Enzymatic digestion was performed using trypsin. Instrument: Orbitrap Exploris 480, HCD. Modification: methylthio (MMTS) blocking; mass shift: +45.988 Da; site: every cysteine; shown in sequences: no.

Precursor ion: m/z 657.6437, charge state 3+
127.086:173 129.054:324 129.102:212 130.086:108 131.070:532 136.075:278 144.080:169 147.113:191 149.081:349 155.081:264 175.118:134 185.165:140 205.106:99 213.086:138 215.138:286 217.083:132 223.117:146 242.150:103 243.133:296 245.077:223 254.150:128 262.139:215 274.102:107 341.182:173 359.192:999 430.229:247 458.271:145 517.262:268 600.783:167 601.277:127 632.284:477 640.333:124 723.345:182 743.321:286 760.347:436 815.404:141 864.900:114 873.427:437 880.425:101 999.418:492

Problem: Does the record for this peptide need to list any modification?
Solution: No modification to report.

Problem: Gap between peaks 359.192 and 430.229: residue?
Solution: Taking the difference yields 71.037, in agreement with alanine (A), residue mass 71.037.

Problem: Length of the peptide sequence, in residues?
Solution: 19 amino acid residues.

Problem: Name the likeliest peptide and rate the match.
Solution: GPVSEGLDEDVLQDSAPDK - 99%

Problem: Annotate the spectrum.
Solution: 127.086 = a2+, 129.102 = y1-H2O+, 130.086 = y1-NH3+, 147.113 = y1+, 155.081 = b2+, 213.086 = internal PD, 217.083 = internal SE, 242.150 = internal LQ, 245.077 = internal DE, 254.150 = b3+, 262.139 = y2+, 274.102 = internal SEG, 341.182 = b4+, 359.192 = y3+, 430.229 = y4+, 517.262 = y5+, 632.284 = y6+, 640.333 = b7+, 743.321 = y7-NH3+, 760.347 = y7+, 873.427 = y8+, 999.418 = b10+

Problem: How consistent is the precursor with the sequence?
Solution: The calculated m/z equals 657.6445; accordingly, the error equals -1.2 ppm.